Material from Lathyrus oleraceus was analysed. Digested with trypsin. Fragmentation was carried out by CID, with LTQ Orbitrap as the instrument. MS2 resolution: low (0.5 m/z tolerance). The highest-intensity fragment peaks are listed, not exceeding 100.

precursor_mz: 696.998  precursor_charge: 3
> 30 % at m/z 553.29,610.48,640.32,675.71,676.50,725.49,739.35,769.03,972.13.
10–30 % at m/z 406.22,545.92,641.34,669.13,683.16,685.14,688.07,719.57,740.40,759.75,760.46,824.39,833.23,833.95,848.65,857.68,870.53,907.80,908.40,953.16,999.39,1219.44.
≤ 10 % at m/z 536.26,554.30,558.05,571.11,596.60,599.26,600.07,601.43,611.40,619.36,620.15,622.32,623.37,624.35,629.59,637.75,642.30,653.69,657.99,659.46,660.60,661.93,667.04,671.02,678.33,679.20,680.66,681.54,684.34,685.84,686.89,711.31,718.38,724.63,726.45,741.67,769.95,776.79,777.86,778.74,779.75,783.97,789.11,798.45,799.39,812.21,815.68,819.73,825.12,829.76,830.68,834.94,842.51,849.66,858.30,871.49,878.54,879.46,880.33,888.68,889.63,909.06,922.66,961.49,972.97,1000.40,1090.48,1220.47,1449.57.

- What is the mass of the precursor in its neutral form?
  2087.972 Da, i.e. (m/z − 1.00728) × 3.

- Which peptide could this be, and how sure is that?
  LAEQAERYEEMVSFMQK, very strong, 99%

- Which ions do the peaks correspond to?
  406.22 y3, 536.26 y4-NH3, 545.92 b9^2, 553.29 y4, 554.30 y4 isotope, 610.48 b10^2, 622.32 y5-H2O, 623.37 y5-NH3, 640.32 y5, 641.34 y5 isotope, 659.46 y16^3, 667.04 b11-H2O^2, 675.71 b11^2, 724.63 y11^2, 725.49 b12^2, 739.35 y6, 740.40 y6 isotope, 769.03 b13^2, 789.11 y12^2, 798.45 b7, 824.39 y13^2, 842.51 b14^2, 870.53 y7, 871.49 y7 isotope, 888.68 y14^2, 907.80 b15^2, 953.16 y15^2, 961.49 b8, 972.13 b16^2, 999.39 y8, 1000.40 y8 isotope, 1090.48 b9, 1219.44 b10, 1220.47 b10 isotope, 1449.57 b12